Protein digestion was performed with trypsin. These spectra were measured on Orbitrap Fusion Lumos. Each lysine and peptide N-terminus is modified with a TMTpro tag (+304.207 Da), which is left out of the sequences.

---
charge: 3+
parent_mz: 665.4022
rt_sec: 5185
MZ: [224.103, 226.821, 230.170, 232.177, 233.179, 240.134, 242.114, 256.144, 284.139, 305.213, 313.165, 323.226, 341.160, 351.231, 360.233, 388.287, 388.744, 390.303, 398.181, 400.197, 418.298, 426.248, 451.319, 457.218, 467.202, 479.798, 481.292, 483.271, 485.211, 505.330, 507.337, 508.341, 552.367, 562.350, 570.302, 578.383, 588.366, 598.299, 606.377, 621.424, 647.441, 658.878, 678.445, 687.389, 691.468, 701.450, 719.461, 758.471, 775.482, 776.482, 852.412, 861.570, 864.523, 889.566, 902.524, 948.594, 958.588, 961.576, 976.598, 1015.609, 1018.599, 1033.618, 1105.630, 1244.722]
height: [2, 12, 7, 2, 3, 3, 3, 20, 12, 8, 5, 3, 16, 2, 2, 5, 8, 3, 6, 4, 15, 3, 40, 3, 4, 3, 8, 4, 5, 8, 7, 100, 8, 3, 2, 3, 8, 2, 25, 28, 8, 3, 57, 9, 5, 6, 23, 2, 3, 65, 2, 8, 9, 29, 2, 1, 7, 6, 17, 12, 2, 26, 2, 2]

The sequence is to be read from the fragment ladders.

For the precursor at m/z 665.4022 in charge state 3+, the neutral mass is 1993.185 Da.

y ions, from the C-terminus, starting at water plus a proton (19.018):
y1 451.319: +432.301 = K(+304.21)
y2 508.341: +57.022 = G
y3 621.424: +113.083 = L/I
y4 678.445: +57.021 = G
y5 864.523: +186.078 = W
y6 961.576: +97.053 = P
y7 1018.599: +57.023 = G
y8 1105.630: +87.031 = S
Mass difference, last y ion to MH+: 888.56 = a gap of unknown composition

b-ion ladder, read starting at the N-terminus, from a single proton (1.007):
b1 418.298: +417.291 = L/I with the terminal +304.21
b2 505.330: +87.032 = S
b3 606.377: +101.047 = T
b4 719.461: +113.084 = L/I
b5 776.482: +57.021 = G
b6 889.566: +113.084 = L/I
b7 976.598: +87.032 = S
b8 1033.618: +57.020 = G

Matched to LSTIGISGPWGIGK, 1993.186 Da calc. These steps cannot tell L from I.

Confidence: 99%
Fragment assignments: internal SGP-H2O = 224.103, internal SGP = 242.114, internal PW-CO = 256.144, internal PW = 284.139, tag ion = 305.213, internal GPW = 341.160, a1+ = 390.303, internal GPWG = 398.181, b1+ = 418.298, y1+ = 451.319, y6++ = 481.292, b2+ = 505.330, y2+ = 508.341, a3+ = 578.383, b3-H2O+ = 588.366, b3+ = 606.377, y3+ = 621.424, y4+ = 678.445, a4+ = 691.468, b4-H2O+ = 701.450, b4+ = 719.461, b5-H2O+ = 758.471, b5+ = 776.482, a6+ = 861.570, y5+ = 864.523, b6+ = 889.566, b7-H2O+ = 958.588, y6+ = 961.576, b7+ = 976.598, b8-H2O+ = 1015.609, y7+ = 1018.599, b8+ = 1033.618, y8+ = 1105.630